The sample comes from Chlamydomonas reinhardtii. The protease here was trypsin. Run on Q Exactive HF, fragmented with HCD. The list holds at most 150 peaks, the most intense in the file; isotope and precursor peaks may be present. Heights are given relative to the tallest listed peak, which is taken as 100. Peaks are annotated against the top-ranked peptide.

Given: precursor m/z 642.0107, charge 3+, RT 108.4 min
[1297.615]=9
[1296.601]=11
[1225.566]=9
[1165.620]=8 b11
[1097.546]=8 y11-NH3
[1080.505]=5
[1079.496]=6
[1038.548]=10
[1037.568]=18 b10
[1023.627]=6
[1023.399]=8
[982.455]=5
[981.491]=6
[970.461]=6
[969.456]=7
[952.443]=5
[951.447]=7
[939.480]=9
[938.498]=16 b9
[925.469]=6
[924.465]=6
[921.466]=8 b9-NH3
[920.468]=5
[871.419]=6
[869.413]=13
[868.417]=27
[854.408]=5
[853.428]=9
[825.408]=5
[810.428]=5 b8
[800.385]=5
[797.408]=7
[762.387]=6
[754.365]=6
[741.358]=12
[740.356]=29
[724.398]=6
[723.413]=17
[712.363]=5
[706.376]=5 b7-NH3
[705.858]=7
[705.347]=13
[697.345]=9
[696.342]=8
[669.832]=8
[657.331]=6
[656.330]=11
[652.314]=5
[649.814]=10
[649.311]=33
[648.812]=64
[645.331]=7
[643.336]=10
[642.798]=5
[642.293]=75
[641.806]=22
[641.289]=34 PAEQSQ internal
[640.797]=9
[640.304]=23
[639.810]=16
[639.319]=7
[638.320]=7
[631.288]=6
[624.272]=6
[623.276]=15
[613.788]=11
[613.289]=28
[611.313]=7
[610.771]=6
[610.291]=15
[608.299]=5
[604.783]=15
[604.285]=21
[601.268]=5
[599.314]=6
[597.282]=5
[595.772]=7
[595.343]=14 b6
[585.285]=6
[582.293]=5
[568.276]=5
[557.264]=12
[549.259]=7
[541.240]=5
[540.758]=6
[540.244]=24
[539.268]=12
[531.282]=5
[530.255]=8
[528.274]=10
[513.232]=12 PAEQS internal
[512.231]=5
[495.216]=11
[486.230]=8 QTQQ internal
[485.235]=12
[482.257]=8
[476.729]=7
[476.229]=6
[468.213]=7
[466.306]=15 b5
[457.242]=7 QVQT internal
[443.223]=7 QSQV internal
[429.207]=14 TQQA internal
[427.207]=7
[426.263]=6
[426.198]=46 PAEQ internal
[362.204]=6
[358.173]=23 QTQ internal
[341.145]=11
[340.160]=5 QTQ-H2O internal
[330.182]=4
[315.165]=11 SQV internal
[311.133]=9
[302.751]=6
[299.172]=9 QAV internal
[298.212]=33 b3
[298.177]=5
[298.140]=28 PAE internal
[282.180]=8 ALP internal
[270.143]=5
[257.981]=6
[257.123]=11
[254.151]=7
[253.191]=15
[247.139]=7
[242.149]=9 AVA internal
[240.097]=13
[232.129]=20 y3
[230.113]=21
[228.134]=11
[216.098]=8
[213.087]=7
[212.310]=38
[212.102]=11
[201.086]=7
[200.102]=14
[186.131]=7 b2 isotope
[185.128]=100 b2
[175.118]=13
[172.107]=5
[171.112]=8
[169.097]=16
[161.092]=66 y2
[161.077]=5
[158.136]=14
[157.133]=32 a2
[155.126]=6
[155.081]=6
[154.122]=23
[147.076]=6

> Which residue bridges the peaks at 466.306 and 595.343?
A gap of 129.037 fits glutamate (E), residue mass 129.043.

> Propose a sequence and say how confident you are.
  LALPAEQSQVQTQQAVAAA (firm, 99%)